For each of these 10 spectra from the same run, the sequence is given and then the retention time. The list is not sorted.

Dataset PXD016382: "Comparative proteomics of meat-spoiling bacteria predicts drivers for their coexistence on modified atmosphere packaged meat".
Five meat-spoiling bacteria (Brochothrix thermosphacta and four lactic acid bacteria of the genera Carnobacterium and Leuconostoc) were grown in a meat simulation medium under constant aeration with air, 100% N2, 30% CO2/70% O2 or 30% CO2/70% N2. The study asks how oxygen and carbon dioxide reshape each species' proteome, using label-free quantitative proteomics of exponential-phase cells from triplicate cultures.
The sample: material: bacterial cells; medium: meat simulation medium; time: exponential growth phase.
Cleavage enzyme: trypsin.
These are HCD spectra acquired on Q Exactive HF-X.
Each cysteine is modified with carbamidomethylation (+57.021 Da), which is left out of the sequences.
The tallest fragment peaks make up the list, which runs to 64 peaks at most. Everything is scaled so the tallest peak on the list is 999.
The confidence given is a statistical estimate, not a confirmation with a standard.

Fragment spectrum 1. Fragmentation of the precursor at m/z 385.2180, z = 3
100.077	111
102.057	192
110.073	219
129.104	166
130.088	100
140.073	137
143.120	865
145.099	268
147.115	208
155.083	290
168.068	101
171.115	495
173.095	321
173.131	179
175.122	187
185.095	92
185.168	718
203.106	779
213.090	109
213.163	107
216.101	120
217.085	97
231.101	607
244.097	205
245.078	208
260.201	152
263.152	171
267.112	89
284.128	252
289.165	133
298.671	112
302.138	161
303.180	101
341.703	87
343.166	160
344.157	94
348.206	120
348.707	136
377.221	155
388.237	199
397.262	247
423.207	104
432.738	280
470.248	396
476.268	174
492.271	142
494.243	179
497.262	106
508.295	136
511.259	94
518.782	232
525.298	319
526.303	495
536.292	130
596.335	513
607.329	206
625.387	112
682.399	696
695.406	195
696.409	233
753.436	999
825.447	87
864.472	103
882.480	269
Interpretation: VATEAGVEHIK
How sure: high
Fragment assignments: 102.057 (imm. E) | 110.073 (imm. H) | 129.104 (y_1-H2O) | 130.088 (y_1-NH3) | 143.120 (a_2) | 147.115 (y_1) | 171.115 (b_2) | 260.201 (y_2) | 284.128 (internal ATE-H2O) | 302.138 (internal ATE) | 341.703 (y_6++) | 377.221 (y_7++) | 397.262 (y_3) | 423.207 (internal GVEH) | 432.738 (y_8-H2O++) | 492.271 (y_9++) | 508.295 (y_4-H2O) | 511.259 (b_6-H2O) | 518.782 (y_10-H2O++) | 526.303 (y_4) | 682.399 (y_6) | 753.436 (y_7) | 864.472 (y_8-H2O) | 882.480 (y_8)
Likely interfering peptide: IVNEVAHVNR (3+, m/z 384.22): 175.122 (y_1) | 213.163 (b_2) | 289.165 (y_2) | 388.237 (y_3) | 525.298 (y_4) | 596.335 (y_5) | 695.406 (y_6)
tR = 28.8 min

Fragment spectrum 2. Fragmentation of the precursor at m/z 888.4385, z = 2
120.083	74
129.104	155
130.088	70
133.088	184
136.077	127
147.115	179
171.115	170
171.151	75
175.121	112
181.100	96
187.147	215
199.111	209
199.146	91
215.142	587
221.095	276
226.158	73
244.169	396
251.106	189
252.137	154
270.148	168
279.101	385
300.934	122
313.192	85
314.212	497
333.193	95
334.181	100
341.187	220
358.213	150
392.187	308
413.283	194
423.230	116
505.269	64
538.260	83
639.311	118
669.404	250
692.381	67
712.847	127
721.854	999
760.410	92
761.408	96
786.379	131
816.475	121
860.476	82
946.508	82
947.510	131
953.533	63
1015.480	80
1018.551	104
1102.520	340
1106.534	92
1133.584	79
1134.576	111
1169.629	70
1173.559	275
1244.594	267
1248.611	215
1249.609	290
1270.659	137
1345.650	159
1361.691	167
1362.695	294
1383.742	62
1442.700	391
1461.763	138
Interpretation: YGIPTAASQTFTDFEK
How sure: high
Fragment assignments: 120.083 (imm. F) | 129.104 (y_1-H2O) | 130.088 (y_1-NH3) | 136.077 (imm. Y) | 147.115 (y_1) | 221.095 (b_2) | 252.137 (internal PTA-H2O) | 270.148 (internal PTA) | 334.181 (b_3) | 341.187 (internal PTAA) | 423.230 (y_3) | 538.260 (y_4) | 639.311 (y_5) | 712.847 (y_13-H2O++) | 721.854 (y_13++) | 786.379 (y_6) | 1015.480 (y_8) | 1102.520 (y_9) | 1173.559 (y_10) | 1244.594 (y_11) | 1345.650 (y_12) | 1442.700 (y_13)
Likely interfering peptide: TLVVIDDASVNAEISAR (2+, m/z 886.98): 175.121 (y_1) | 215.142 (b_2) | 314.212 (b_3) | 333.193 (y_3) | 413.283 (b_4) | 760.410 (y_7) | 946.508 (y_9)
tR = 53.7 min

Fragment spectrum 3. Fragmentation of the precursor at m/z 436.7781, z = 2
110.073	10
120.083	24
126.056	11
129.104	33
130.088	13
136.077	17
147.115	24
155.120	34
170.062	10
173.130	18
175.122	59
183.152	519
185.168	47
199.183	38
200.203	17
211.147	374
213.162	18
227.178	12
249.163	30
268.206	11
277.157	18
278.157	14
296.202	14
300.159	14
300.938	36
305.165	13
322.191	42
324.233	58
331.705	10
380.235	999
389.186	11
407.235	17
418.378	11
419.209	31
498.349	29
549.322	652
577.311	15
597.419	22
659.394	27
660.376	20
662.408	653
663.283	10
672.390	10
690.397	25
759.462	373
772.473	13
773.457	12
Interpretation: LPLINFR
How sure: fairly high
Fragment assignments: 120.083 (imm. F) | 175.122 (y_1) | 183.152 (a_2) | 199.183 (internal LI-CO) | 211.147 (b_2) | 227.178 (internal LI) | 305.165 (y_2-NH3) | 322.191 (y_2) | 324.233 (b_3) | 331.705 (y_5++) | 380.235 (y_6++) | 419.209 (y_3-NH3) | 549.322 (y_4) | 662.408 (y_5) | 759.462 (y_6)
tR = 53.9 min

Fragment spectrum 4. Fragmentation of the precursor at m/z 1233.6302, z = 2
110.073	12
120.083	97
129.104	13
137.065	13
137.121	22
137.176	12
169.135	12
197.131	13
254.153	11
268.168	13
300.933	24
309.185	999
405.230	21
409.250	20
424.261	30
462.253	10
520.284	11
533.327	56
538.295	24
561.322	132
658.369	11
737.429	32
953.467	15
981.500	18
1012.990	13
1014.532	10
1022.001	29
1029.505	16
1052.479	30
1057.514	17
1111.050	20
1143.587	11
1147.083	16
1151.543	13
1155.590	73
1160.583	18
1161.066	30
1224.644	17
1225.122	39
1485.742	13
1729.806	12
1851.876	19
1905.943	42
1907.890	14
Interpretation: GVPVAHPENLENLDEDAKEYVK
How sure: high
Fragment assignments: 110.073 (imm. H) | 129.104 (a_2) | 254.153 (b_3) | 268.168 (internal PVA) | 405.230 (internal PVAH) | 409.250 (y_3) | 424.261 (b_5) | 520.284 (y_4-H2O) | 533.327 (a_6) | 538.295 (y_4) | 561.322 (b_6) | 658.369 (b_7) | 737.429 (y_6) | 953.467 (y_16++) | 981.500 (y_8) | 1012.990 (y_17-H2O++) | 1022.001 (y_17++) | 1029.505 (b_19++) | 1057.514 (y_18++) | 1111.050 (b_20++) | 1143.587 (b_11) | 1155.590 (y_20++) | 1160.583 (b_21++) | 1225.122 (precursor-NH3++) | 1485.742 (b_14) | 1729.806 (b_16) | 1905.943 (y_16)
tR = 47.1 min

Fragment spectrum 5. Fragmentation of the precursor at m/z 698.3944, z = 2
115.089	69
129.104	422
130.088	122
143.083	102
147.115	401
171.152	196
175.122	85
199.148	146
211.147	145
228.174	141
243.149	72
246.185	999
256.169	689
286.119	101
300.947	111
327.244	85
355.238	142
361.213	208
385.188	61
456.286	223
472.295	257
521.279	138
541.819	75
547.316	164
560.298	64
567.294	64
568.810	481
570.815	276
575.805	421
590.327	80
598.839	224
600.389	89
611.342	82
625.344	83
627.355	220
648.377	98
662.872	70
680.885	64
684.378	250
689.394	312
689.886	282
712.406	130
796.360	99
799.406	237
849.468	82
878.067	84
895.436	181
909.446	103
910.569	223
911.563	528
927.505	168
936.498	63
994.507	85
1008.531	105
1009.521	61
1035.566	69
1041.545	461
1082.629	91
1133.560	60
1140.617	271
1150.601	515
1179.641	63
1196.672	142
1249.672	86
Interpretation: AAIVNKDHSVDVK
How sure: high
Fragment assignments: 115.089 (a_2) | 129.104 (y_1-H2O) | 130.088 (y_1-NH3) | 143.083 (b_2) | 147.115 (y_1) | 228.174 (a_3) | 243.149 (internal NK) | 246.185 (y_2) | 256.169 (b_3) | 327.244 (a_4) | 355.238 (b_4) | 361.213 (y_3) | 521.279 (y_9++) | 547.316 (y_5) | 567.294 (b_11-NH3++) | 570.815 (y_10++) | 575.805 (b_11++) | 625.344 (b_12++) | 627.355 (y_11++) | 662.872 (y_12++) | 684.378 (y_6) | 689.394 (precursor-H2O++) | 689.886 (precursor-NH3++) | 712.406 (b_7) | 799.406 (y_7) | 849.468 (b_8) | 927.505 (y_8) | 936.498 (b_9) | 1035.566 (b_10) | 1041.545 (y_9) | 1140.617 (y_10) | 1150.601 (b_11) | 1249.672 (b_12)
tR = 26.8 min

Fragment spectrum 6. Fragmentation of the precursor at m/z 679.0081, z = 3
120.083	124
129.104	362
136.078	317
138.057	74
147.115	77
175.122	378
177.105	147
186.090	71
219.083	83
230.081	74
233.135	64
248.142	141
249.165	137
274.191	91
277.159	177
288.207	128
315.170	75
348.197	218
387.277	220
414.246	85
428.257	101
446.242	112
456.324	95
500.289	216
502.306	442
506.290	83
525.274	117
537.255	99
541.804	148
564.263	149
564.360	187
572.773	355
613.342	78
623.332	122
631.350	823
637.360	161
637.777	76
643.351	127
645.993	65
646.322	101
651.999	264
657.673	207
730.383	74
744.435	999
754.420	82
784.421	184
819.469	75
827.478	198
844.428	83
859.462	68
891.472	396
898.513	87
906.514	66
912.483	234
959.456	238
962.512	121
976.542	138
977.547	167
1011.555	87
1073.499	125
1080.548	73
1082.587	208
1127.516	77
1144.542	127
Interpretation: KADLNTSNDNAM(ox)LEDVIR
How sure: high
Fragment assignments: 175.122 (y_1) | 186.090 (internal NA) | 219.083 (internal AM(ox)) | 230.081 (internal ND) | 288.207 (y_2) | 315.170 (b_3) | 387.277 (y_3) | 428.257 (b_4) | 446.242 (y_7++) | 502.306 (y_4) | 525.274 (b_5-NH3) | 537.255 (b_10++) | 564.263 (b_11-NH3++) | 572.773 (b_11++) | 613.342 (y_5-H2O) | 631.350 (y_5) | 637.777 (b_12-NH3++) | 643.351 (b_6) | 657.673 (precursor-CH4SO+++) | 730.383 (b_7) | 744.435 (y_6) | 827.478 (y_7-CH4SO) | 844.428 (b_8) | 891.472 (y_7) | 898.513 (y_8-CH4SO) | 959.456 (b_9) | 962.512 (y_8) | 1073.499 (b_10) | 1127.516 (b_11-NH3) | 1144.542 (b_11)
Likely interfering peptide: IYAVQFHPEVR (2+, m/z 679.87): 274.191 (y_2) | 277.159 (b_2) | 348.197 (b_3) | 500.289 (y_4) | 784.421 (y_6) | 859.462 (b_7) | 912.483 (y_7) | 1011.555 (y_8) | 1082.587 (y_9)
tR = 42.9 min

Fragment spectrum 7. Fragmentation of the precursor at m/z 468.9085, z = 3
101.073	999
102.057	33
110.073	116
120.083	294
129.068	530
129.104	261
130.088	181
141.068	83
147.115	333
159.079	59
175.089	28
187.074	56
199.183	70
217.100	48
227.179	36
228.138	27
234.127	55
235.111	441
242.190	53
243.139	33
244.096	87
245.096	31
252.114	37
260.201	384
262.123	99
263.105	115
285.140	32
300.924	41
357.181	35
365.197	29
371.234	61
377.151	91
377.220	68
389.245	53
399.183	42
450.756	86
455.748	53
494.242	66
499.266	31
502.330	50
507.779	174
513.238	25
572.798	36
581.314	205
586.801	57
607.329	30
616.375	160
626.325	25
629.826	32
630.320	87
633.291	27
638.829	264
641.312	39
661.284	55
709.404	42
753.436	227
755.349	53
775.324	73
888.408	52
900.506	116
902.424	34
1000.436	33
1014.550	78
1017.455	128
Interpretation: GADFNFHNIELK
How sure: high
Fragment assignments: 101.073 (a_2) | 102.057 (imm. E) | 110.073 (imm. H) | 120.083 (imm. F) | 129.068 (b_2) | 129.104 (y_1-H2O) | 130.088 (y_1-NH3) | 147.115 (y_1) | 159.079 (internal AD-CO) | 187.074 (internal AD) | 228.138 (internal NI) | 234.127 (internal FN-CO) | 235.111 (internal DF-CO) | 242.190 (y_2-H2O) | 243.139 (internal IE) | 244.096 (b_3) | 252.114 (internal HN) | 260.201 (y_2) | 262.123 (internal FN) | 263.105 (internal DF) | 285.140 (internal FH) | 357.181 (internal NIE) | 365.197 (internal HNI) | 371.234 (y_3-H2O) | 377.151 (internal DFN) | 377.220 (y_6++) | 389.245 (y_3) | 399.183 (internal NFH) | 450.756 (y_7++) | 494.242 (internal HNIE) | 499.266 (y_8-NH3++) | 502.330 (y_4) | 507.779 (y_8++) | 572.798 (y_9-NH3++) | 581.314 (y_9++) | 616.375 (y_5) | 629.826 (y_10-H2O++) | 630.320 (y_10-NH3++) | 638.829 (y_10++) | 753.436 (y_6) | 900.506 (y_7) | 1014.550 (y_8)
tR = 48.5 min

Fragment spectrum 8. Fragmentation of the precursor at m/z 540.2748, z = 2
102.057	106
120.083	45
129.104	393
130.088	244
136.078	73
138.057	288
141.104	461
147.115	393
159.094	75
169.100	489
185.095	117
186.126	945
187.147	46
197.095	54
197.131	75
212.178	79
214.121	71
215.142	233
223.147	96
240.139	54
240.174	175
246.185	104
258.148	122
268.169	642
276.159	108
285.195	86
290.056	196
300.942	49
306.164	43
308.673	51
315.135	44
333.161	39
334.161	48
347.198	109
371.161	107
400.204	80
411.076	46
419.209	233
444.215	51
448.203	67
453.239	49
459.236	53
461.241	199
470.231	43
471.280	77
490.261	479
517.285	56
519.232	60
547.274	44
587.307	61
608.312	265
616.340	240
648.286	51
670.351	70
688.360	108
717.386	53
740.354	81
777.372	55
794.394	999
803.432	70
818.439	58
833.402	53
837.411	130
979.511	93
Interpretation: EIPSETFEK
How sure: high
Fragment assignments: 102.057 (a_1) | 120.083 (imm. F) | 129.104 (y_1-H2O) | 130.088 (y_1-NH3) | 147.115 (y_1) | 215.142 (a_2) | 258.148 (y_2-H2O) | 276.159 (y_2) | 419.209 (y_7++) | 740.354 (y_6) | 837.411 (y_7)
tR = 36.9 min

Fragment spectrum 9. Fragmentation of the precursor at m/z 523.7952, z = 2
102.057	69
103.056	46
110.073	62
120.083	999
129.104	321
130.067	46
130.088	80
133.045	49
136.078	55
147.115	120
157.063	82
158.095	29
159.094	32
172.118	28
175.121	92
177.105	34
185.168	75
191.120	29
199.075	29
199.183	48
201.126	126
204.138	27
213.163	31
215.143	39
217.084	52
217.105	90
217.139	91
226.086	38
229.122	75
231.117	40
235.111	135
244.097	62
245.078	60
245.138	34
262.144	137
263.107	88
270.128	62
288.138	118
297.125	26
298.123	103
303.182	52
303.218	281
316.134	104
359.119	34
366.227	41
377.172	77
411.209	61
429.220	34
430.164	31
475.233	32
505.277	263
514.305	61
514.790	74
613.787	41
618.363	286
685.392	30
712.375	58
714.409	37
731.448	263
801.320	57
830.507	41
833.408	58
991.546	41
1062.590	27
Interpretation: EWLISDKR
How sure: high
Fragment assignments: 102.057 (a_1) | 158.095 (y_1-NH3) | 159.094 (imm. W) | 175.121 (y_1) | 288.138 (a_2) | 298.123 (b_2-H2O) | 303.218 (y_2) | 316.134 (b_2) | 366.227 (y_6++) | 411.209 (b_3-H2O) | 429.220 (b_3) | 505.277 (y_4) | 514.790 (precursor-H2O++) | 618.363 (y_5) | 731.448 (y_6)
tR = 40.3 min

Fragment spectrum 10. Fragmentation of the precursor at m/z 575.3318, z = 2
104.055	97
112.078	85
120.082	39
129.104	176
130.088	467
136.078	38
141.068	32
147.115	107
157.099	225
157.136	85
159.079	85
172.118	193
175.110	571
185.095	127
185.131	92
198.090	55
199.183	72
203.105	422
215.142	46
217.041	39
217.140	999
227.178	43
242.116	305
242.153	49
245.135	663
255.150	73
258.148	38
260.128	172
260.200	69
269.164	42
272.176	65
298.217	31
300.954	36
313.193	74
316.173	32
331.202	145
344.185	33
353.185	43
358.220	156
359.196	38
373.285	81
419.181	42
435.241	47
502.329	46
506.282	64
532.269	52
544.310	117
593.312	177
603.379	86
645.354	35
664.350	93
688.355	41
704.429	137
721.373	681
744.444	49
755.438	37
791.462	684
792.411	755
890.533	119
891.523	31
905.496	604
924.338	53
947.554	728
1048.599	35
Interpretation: TTGVSTTELLK
How sure: high
Fragment assignments: 129.104 (y_1-H2O) | 130.088 (y_1-NH3) | 147.115 (y_1) | 175.110 (a_2) | 185.095 (b_2-H2O) | 203.105 (b_2) | 242.116 (b_3-H2O) | 258.148 (internal TGV) | 260.128 (b_3) | 260.200 (y_2) | 331.202 (a_4) | 344.185 (internal TEL) | 359.196 (b_4) | 373.285 (y_3) | 419.181 (internal STTE) | 502.329 (y_4) | 603.379 (y_5) | 704.429 (y_6) | 791.462 (y_7) | 890.533 (y_8) | 947.554 (y_9) | 1048.599 (y_10)
Likely interfering peptide: MIIAGASAYPR (2+, m/z 575.32): 245.135 (b_2) | 272.176 (y_2) | 358.220 (b_3) | 435.241 (y_3) | 506.282 (y_4) | 593.312 (y_5) | 664.350 (y_6) | 721.373 (y_7) | 792.411 (y_8) | 905.496 (y_9)
tR = 42.3 min